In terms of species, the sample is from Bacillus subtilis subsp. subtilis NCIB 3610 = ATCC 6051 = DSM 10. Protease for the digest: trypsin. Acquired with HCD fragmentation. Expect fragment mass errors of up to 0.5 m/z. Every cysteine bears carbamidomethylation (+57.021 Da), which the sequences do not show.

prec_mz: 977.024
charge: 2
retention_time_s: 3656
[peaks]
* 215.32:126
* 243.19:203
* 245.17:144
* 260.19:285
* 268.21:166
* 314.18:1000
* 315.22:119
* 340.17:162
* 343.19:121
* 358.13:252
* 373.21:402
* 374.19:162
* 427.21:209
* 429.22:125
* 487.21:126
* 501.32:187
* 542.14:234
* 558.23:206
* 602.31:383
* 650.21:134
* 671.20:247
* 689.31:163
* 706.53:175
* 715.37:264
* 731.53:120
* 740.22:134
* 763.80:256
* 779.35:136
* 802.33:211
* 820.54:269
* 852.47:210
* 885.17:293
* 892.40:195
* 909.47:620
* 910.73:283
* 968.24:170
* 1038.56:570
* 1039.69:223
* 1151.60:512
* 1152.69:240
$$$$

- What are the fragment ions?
  314.18 is b3, 909.47 is y8, 1038.56 is y9, 1151.60 is y10, 373.21 is y3, 602.31 is y5, 885.17 is y15 2+, 260.19 is y2, 820.54 is y14 2+, 715.37 is y6, 763.80 is y13 2+, 671.20 is b6, 1152.69 is y10 13C, 542.14 is b5, 1039.69 is y9 13C, 802.33 is b7, 852.47 is y7, 427.21 is b4, 243.19 is y2-NH3, 501.32 is y4, 706.53 is y12 2+, 968.24 is precursor-H2O 2+

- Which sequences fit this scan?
  ALEIDEMLEGHLTQLLK
Probability: 99%

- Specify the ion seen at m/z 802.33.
  m/z 802.33 is labelled b7, which refers to the first 7 residues (ALEIDEM), charge 1+.

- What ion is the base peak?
  The peak at m/z 314.18 is b3: the first 3 residues (ALE), charge 1+.